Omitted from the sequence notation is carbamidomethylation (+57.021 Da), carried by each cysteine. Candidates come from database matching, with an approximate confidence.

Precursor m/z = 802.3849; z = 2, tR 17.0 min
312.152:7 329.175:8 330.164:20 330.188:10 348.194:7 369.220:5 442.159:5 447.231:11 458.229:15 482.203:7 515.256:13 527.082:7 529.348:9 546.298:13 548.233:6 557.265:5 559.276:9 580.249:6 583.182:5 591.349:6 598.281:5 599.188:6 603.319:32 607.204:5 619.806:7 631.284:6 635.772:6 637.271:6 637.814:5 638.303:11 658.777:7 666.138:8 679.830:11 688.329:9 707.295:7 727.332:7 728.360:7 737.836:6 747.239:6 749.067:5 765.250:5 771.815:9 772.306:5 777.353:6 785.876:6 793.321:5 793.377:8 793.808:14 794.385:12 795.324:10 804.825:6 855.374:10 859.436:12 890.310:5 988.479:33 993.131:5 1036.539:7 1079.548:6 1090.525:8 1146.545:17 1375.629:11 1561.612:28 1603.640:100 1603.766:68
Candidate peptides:
1) IDTQGTEQQGVNASR | 99%
PTMs: none | Formula: C63H106N22O27 | Calculated mass: 1602.7598 Da | Intensity explained: 37% | Backbone bonds with an ion: 8 of 14 | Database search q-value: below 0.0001 | Source protein: TonB-dependent receptor (CCNA_00185, A0A0H3C662) | Protein positions: 426-440 | Taxon: Caulobacter vibrioides | Neutral mass: 1602.755 Da | Order taken from the database: I1-D2, G5-T6, N12-R15
Peak labels: b3-H2O+ (312.152), b3+ (330.164), y4+ (447.231), b4+ (458.229), y5+ (546.298), b6-H2O+ (598.281), y6+ (603.319), y12++ (637.814), y13++ (688.329), b7-H2O+ (727.332), prec-H2O++ (793.377), b8-H2O+ (855.374), y8+ (859.436), y9+ (988.479), y11+ (1146.545), prec+ (1603.766)

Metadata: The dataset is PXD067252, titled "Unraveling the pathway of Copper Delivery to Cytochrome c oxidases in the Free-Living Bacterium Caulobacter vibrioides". The sample analysed here came from Caulobacter vibrioides NA1000. Sample details: strain: NA1000; material: whole cells. Cleavage enzyme: trypsin. Data acquired on timsTOF Pro.